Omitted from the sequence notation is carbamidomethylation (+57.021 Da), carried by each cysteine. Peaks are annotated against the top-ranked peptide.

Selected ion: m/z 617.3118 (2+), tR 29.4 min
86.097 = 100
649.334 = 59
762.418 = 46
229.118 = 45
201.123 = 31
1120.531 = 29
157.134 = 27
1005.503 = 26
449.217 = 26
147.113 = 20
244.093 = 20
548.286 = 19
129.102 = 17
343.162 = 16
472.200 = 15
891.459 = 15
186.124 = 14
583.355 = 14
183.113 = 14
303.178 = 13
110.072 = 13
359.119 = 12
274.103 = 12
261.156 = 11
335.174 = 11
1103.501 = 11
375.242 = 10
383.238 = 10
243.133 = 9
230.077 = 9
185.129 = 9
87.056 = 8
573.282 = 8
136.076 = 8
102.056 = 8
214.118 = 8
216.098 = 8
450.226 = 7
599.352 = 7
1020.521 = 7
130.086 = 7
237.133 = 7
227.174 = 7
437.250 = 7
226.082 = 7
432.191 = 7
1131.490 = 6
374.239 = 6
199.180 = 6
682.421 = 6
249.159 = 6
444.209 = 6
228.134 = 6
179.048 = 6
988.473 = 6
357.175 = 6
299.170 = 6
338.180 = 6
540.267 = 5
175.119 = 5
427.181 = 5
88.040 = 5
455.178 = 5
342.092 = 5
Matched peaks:
  147.113 y1
  335.174 y3
  449.217 y4
  548.286 y5
  649.334 y6
  762.418 y7
  891.459 y8
  1005.503 y9
  1120.531 y10
  229.118 b2
  343.162 b3
  472.200 b4
  129.102 y1-H2O
  130.086 y1-NH3
  432.191 y4-NH3
  988.473 y9-NH3
  1103.501 y10-NH3
  455.178 b4-NH3
  201.123 a2
  444.209 a4
  186.124 internal-VN-CO
  214.118 internal-VN
  216.098 internal-NE-CO
  226.082 internal-NE-H2O
  230.077 internal-DN
  243.133 internal-EL
  244.093 internal-NE
  357.175 internal-NEL
  359.119 internal-DNE
  86.097 imm(L/I)
  87.056 imm(N)
  88.040 imm(D)
  102.056 imm(E)
Peptide: IDNELTVNGMK, 0.99
Modifications: none
Chemical formula: C51H88N14O19S
Matched intensity: 70%
Bonds covered: 9 of 10
Measured neutral mass: 1232.609 Da

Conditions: Derived from Psylliodes chrysocephalus. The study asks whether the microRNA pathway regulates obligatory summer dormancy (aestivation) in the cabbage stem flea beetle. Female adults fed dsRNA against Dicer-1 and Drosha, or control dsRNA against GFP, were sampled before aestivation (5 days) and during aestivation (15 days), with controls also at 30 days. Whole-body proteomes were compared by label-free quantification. Experimental condition: material: whole body, adult females (pool of 4). The protein sample was treated with trypsin for digestion. Data were collected with HCD fragmentation on Q Exactive.